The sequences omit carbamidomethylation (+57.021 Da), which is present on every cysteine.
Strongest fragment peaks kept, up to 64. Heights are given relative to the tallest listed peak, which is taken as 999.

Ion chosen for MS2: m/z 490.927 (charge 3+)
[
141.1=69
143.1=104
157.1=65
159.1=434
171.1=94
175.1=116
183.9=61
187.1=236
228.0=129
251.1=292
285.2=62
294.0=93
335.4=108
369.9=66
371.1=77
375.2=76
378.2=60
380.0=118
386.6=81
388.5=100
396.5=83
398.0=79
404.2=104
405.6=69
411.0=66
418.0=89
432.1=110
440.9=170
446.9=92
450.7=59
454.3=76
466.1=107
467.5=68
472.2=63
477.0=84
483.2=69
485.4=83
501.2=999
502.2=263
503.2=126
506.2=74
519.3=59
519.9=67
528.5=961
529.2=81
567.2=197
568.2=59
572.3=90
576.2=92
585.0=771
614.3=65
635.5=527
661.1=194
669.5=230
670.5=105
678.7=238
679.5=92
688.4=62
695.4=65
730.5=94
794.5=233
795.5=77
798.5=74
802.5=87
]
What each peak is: y1 +R 175.1, y3 +TQ 404.2, y4 +P 501.2, y4²⁺ 251.1, y5 +A 572.3, y6 +P 669.5, y6²⁺ 335.4, y7 +E 798.5, y9²⁺ +TR 528.5, y11²⁺ +TL 635.5, b8 802.5, y1-H2O 157.1, y4-H2O 483.2, y10²⁺ or b12²⁺ 585.0, y4 13C 502.2, y6 13C 670.5
Candidates:
#1 GGSTLTREPAPTQR (very high, 99%)
PTMs: none | Elemental formula: C60H103N21O22 | Theoretical neutral mass: 1469.7587 Da | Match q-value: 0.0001 | Neutral mass: 1469.759 Da | Order not fixed by the main ion series: G1-S3, T4-L5, T6-R7, T12-Q13

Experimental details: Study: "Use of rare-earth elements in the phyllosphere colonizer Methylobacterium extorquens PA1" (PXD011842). The analysed material came from Methylorubrum extorquens PA1. The study examines how rare-earth elements such as La3+ regulate methanol dehydrogenases and other proteins in the phyllosphere bacterium Methylobacterium extorquens PA1. Proteomes of bacteria recovered from Arabidopsis thaliana leaves (in planta) were compared with those of bacteria grown on plates, and La3+-regulated proteins were identified in defined media. Sample conditions: strain: PA1; material: bacterial cells; setting: in planta (Arabidopsis thaliana phyllosphere). Proteolysis: trypsin. Which instrument and fragmentation? Orbitrap Fusion and HCD. Fragments were measured at unit resolution, so match them within 0.5 m/z.